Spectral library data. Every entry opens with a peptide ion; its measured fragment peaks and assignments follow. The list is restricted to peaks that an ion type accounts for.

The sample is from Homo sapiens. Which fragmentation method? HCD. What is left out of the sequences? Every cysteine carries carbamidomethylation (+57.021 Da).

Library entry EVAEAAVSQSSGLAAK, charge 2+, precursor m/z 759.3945
129.102 | 15 (y1-H2O) / 147.112 | 16 (y1) / 201.087 | 66 (internal AE) / 201.124 | 43 (a2) / 229.119 | 18 (b2) / 272.123 | 78 (internal AEA) / 282.145 | 14 (b3-H2O) / 289.186 | 13 (y3) / 300.156 | 18 (b3) / 371.193 | 15 (internal VAEA) /
411.188 | 13 (b4-H2O) / 482.225 | 43 (b5-H2O) / 546.316 | 16 (y6) / 553.266 | 18 (b6-H2O) / 633.361 | 23 (y7) / 848.445 | 100 (y9) / 947.509 | 68 (y10) / 1018.551 | 25 (y11) / 1089.597 | 24 (y12) / 1090.593 | 26 (y12 iso1)
Assignment confidence: 99%

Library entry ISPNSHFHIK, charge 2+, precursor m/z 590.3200
110.073 | 6 (Imm-H) / 129.104 | 10 (y1-H2O) / 130.088 | 7 (y1-NH3) / 147.114 | 14 (y1) / 173.130 | 17 (a2) / 201.125 | 15 (b2) / 212.105 | 9 (internal PN) / 251.152 | 3 (internal HI) / 260.199 | 11 (y2) / 299.138 | 4 (internal SPN) /
397.259 | 9 (y3) / 441.736 | 7 (y7++) / 481.258 | 12 (y8-H2O++) / 481.754 | 13 (y8-NH3++) / 490.264 | 100 (y8++) / 524.776 | 4 (y9-H2O++) / 525.273 | 4 (y9-H2O++ iso1) / 533.780 | 32 (y9++) / 544.331 | 9 (y4) / 581.312 | 3 (prec-H2O++) /
581.814 | 3 (prec-NH3++) / 583.270 | 4 (internal PNSHF) / 681.390 | 7 (y5) / 720.327 | 13 (internal PNSHFH) / 768.422 | 14 (y6) / 882.465 | 13 (y7) / 920.445 | 6 (b8) / 979.519 | 29 (y8) / 1066.557 | 3 (y9)
Assignment confidence: 99%